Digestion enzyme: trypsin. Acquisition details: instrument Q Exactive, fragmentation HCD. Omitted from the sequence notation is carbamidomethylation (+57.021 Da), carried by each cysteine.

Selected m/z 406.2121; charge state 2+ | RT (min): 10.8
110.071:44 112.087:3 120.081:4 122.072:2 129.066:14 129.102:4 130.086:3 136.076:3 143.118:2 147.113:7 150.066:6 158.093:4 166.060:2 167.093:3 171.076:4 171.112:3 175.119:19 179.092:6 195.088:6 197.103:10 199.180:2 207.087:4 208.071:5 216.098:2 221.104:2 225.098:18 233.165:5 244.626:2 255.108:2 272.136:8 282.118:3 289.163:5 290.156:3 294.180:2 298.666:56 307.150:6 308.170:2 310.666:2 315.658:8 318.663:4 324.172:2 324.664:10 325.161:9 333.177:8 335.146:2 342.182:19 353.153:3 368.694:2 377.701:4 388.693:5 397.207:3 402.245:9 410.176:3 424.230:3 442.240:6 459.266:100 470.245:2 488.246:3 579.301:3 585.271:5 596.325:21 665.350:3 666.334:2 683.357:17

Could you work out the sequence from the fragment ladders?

Precursor m/z 406.2121 at 2+ works out to 810.410 Da neutral mass.

y series read C-terminus first; origin at water plus a proton (19.018):
y1 175.119: +156.101 = R
y2 289.163: +114.044 = N
y3 402.245: +113.082 = L/I
y4 459.266: +57.021 = G
y5 596.325: +137.059 = H
y6 683.357: +87.032 = S
From the end of the y ladder to the whole peptide (MH+): 128.06 = a gap that fits Q, or A + G (order open)

b ladder (N-terminus first), start = proton (1.007):
b? 129.066: +128.059 = a gap that fits Q, or A + G (order open)
b? 216.098: +87.032 = S
b? 353.153: +137.055 = H
b? 410.176: +57.023 = G
Whole peptide (MH+, less water) minus the last b ion: 383.23 = unidentified residues

The steps fix [128.059 Da]SHGLNR, where a mass stands for residues that they leave open. L = Leu or Ile.

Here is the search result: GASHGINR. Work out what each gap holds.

GA weighs 128.059, for the gap of 128.059.
Calculated mass 810.410 Da; observed 810.410 Da.

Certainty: 99%
Peak assignments: 175.119 (y1), 289.163 (y2), 402.245 (y3), 459.266 (y4), 596.325 (y5), 298.666 (y5++), 683.357 (y6), 342.182 (y6++), 377.701 (y7++), 129.066 (b2), 216.098 (b3), 353.153 (b4), 410.176 (b5), 158.093 (y1-NH3), 272.136 (y2-NH3), 442.240 (y4-NH3), 579.301 (y5-NH3), 290.156 (y5-NH3++), 665.350 (y6-H2O), 666.334 (y6-NH3), 333.177 (y6-H2O++), 368.694 (y7-H2O++), 335.146 (b4-H2O), 325.161 (a4), 397.207 (parent-H2O++), 143.118 (int(GI-CO)), 167.093 (int(HG-CO)), 171.112 (int(GI)), 195.088 (int(HG)), 197.103 (int(SH-CO)), 207.087 (int(SH-H2O)), 225.098 (int(SH)), 282.118 (int(SHG)), 308.170 (int(HGI)), 110.071 (imm(H)), 112.087 (imm(R-NH3))